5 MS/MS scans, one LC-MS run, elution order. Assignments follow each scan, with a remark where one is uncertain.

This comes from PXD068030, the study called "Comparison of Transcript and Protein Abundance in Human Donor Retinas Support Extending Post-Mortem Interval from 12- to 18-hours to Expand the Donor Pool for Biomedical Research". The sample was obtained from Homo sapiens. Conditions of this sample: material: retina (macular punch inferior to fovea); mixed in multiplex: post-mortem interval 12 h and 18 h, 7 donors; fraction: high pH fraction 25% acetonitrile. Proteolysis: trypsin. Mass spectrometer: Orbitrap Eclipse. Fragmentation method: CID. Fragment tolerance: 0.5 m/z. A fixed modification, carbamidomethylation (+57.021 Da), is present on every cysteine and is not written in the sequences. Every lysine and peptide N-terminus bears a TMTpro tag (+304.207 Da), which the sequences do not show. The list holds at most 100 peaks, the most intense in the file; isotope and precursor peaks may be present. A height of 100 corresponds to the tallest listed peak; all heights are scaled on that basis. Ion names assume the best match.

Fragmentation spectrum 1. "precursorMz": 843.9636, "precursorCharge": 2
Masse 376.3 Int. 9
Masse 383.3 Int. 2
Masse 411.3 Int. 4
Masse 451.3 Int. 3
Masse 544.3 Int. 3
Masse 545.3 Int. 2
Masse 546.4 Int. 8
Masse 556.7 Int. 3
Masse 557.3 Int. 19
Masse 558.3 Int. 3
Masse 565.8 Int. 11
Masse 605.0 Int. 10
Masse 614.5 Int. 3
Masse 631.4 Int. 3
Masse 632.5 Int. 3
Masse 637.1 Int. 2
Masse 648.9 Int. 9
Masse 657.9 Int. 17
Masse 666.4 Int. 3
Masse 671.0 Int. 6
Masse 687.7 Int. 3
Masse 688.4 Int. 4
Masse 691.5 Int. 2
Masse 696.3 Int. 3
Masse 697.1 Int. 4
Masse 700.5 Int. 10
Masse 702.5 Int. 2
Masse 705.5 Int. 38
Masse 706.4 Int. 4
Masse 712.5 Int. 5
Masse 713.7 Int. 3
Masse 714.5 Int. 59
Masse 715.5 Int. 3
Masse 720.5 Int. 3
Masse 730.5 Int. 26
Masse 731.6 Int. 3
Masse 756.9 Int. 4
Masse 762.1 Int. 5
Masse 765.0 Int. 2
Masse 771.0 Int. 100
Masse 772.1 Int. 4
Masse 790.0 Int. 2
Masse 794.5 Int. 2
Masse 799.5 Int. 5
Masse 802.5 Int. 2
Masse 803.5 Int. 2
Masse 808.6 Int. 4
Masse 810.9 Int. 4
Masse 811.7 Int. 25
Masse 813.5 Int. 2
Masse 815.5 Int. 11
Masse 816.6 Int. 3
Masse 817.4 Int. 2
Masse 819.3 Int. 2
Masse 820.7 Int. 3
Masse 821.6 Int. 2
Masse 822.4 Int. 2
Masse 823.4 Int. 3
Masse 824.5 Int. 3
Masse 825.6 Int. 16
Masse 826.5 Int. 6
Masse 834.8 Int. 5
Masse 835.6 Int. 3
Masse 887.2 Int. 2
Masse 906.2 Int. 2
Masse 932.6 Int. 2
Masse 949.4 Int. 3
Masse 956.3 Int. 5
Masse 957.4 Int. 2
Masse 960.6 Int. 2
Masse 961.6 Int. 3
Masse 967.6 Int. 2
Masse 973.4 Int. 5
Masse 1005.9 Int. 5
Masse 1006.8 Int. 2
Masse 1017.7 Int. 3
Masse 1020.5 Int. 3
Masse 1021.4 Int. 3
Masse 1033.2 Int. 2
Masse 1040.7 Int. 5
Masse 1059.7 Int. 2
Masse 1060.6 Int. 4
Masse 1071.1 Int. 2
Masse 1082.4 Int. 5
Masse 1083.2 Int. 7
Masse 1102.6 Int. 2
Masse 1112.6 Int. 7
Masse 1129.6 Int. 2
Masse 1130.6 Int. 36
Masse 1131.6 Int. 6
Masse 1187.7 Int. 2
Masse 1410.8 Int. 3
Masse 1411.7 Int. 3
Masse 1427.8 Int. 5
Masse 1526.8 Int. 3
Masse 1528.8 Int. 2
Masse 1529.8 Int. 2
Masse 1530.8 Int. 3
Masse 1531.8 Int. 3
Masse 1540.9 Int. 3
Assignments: no assignments
Proposed peptide: none found

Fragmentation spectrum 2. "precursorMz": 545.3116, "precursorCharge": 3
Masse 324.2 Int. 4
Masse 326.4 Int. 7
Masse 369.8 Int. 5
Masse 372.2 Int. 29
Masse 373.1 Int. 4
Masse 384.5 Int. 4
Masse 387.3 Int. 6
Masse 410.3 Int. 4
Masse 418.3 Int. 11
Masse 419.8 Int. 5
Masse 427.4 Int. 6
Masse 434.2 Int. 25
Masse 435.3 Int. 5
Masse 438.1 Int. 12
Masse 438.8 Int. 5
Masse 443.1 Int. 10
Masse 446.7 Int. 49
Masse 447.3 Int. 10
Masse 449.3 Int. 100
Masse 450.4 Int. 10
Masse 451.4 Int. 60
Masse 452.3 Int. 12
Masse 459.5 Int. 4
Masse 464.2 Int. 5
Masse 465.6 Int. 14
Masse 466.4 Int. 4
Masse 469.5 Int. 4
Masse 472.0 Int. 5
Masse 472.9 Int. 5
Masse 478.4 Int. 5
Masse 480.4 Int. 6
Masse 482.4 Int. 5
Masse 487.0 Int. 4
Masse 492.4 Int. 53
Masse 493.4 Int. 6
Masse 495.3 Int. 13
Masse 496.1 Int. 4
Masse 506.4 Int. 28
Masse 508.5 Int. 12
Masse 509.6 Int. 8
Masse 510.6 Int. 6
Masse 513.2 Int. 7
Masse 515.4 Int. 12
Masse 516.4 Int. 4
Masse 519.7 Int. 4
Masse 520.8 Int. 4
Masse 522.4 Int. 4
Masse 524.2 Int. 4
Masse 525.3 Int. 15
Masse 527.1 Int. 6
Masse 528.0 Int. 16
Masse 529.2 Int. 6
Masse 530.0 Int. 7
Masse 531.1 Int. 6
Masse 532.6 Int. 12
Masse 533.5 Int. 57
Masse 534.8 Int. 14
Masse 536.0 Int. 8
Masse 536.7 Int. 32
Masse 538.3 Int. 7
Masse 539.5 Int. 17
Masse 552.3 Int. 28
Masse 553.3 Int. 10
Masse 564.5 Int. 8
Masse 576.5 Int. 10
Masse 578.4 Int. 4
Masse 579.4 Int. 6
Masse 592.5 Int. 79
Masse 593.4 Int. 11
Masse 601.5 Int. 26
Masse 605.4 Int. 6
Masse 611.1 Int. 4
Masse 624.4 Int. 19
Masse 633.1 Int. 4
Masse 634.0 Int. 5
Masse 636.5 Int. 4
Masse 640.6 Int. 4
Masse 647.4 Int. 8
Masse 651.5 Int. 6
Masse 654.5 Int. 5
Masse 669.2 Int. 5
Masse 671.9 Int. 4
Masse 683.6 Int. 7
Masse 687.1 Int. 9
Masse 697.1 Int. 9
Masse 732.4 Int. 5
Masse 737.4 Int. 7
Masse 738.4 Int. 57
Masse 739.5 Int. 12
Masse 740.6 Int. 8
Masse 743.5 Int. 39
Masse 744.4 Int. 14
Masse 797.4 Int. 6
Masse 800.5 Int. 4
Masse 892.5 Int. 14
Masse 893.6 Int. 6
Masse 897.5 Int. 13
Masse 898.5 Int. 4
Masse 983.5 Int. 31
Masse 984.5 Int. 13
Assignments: no assignments
Proposed peptide: none found

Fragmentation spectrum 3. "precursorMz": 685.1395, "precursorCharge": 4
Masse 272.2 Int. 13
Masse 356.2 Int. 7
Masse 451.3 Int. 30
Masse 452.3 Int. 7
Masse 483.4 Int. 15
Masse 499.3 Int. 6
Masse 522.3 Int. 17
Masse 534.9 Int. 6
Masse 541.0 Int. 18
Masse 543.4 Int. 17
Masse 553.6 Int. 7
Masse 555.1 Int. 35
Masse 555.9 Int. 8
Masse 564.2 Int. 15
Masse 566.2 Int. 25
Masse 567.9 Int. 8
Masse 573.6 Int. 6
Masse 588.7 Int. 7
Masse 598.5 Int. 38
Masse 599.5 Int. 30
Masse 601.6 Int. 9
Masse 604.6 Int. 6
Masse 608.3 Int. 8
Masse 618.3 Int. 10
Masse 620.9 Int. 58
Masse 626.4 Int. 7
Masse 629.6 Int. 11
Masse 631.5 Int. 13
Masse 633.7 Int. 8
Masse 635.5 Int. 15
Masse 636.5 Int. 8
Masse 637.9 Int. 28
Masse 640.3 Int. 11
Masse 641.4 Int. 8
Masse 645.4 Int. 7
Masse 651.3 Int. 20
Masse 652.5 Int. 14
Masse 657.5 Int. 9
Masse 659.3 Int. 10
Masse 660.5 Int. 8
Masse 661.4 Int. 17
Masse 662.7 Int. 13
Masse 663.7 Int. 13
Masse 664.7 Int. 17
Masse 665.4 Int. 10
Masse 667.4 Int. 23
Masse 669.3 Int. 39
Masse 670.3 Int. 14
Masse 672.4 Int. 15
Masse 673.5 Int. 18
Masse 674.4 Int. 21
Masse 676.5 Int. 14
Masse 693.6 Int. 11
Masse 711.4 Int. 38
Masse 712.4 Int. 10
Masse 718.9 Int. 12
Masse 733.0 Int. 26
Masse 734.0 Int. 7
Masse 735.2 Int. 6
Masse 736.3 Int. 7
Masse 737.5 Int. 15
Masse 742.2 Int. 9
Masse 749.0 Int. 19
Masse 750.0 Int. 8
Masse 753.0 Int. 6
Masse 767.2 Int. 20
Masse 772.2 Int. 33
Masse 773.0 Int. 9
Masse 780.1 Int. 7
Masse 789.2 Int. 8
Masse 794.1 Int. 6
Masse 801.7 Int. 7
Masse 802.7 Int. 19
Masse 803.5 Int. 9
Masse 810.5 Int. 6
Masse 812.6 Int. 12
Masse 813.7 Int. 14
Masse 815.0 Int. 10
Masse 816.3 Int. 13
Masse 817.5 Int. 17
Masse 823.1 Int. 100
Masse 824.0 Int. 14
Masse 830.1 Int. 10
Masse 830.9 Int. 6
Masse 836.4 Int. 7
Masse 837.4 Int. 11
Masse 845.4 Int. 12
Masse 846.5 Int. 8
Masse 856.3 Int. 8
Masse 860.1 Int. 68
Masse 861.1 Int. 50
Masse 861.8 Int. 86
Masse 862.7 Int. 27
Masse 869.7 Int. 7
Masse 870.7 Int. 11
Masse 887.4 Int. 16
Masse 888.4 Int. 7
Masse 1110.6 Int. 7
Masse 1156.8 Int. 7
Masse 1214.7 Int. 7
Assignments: 272.2 is y2 | 674.4 is y5 | 1110.6 is y9 | 772.2 is y10++ | 887.4 is y12++ | 737.5 is b1 | 483.4 is b3++ | 541.0 is b4++ | 598.5 is b5++ | 823.1 is b13+++
Proposed peptide: KLDDDKPPEICLEPR, probability 75%; else anything else, probability 25%

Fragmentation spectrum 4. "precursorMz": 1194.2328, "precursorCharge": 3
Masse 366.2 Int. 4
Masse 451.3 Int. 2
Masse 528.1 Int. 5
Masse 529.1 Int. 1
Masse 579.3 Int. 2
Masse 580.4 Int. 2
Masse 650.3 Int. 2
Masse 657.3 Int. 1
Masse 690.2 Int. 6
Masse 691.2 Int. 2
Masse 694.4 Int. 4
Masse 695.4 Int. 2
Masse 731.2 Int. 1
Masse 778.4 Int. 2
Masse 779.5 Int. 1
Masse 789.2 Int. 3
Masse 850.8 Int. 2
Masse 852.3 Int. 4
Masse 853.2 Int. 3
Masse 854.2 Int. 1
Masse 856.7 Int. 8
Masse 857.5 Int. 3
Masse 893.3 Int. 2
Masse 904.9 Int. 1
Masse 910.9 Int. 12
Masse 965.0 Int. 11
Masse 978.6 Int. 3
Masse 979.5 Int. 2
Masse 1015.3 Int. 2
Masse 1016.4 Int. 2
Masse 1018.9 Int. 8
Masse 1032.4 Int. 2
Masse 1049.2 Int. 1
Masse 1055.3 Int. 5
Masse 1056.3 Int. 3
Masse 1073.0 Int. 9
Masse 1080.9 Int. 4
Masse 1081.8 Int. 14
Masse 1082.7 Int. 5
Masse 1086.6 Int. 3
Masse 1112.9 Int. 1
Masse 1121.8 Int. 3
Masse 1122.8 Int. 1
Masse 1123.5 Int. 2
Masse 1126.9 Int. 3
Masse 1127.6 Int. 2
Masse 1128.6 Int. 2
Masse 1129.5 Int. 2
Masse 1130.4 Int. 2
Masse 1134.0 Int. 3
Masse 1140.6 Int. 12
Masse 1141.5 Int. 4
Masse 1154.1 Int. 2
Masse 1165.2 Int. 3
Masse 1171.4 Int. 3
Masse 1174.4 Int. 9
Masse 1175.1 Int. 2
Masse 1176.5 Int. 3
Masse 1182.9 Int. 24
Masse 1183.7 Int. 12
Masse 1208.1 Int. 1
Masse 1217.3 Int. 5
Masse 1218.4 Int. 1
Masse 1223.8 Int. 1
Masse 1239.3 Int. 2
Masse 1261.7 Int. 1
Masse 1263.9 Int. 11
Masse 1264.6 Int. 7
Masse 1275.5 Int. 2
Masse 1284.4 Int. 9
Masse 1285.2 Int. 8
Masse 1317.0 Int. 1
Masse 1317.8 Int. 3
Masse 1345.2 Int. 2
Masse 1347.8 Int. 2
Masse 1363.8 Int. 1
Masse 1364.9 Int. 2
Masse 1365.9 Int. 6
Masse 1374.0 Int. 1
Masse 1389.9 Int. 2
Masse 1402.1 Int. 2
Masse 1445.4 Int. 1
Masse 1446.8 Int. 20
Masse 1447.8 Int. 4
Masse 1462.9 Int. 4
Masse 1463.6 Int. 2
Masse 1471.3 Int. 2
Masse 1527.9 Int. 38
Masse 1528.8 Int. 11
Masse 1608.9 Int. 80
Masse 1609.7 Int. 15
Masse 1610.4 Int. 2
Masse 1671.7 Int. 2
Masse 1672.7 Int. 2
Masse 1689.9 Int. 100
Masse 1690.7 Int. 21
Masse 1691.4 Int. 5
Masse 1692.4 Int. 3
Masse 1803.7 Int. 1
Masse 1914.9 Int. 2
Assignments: no assignments
Proposed peptide: not identified

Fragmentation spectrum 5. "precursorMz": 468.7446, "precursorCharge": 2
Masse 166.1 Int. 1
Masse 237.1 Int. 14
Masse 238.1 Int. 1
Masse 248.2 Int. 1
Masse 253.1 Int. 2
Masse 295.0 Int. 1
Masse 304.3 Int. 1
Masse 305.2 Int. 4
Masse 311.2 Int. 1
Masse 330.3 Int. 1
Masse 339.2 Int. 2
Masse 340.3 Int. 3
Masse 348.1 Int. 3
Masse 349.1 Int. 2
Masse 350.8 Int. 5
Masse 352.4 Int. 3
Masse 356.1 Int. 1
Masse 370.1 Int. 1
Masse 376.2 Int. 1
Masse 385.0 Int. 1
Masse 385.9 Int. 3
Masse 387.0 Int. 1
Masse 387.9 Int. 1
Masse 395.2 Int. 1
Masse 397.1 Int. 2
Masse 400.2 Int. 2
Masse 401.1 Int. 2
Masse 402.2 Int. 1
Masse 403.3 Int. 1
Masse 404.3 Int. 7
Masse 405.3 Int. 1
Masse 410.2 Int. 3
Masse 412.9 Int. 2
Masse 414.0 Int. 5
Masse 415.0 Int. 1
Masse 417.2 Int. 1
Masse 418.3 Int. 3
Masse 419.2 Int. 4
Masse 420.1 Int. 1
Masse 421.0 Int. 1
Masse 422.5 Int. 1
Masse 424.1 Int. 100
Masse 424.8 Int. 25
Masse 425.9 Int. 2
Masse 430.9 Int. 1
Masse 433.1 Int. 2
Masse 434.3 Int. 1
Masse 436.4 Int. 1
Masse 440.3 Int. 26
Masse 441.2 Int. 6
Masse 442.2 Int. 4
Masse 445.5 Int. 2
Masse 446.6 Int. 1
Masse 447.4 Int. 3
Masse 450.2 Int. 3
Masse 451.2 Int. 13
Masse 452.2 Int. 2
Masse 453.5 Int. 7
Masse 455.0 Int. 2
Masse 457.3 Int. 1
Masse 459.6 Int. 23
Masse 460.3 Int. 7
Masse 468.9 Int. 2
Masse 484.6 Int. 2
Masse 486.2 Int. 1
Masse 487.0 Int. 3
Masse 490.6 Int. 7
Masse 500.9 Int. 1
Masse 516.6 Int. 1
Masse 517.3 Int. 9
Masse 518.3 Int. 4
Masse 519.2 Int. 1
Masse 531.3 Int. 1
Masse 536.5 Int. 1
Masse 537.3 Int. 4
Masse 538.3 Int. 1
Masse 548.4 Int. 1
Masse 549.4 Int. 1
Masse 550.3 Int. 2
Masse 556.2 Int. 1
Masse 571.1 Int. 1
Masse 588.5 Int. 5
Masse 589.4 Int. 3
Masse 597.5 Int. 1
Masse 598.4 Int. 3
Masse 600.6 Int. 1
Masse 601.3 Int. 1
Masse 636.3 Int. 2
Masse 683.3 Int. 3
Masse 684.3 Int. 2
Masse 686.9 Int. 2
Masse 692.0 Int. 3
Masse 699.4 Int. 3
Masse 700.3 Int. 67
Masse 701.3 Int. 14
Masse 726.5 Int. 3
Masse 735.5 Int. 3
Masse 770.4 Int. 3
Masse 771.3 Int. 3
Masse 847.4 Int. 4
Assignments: no assignments
Proposed peptide: none found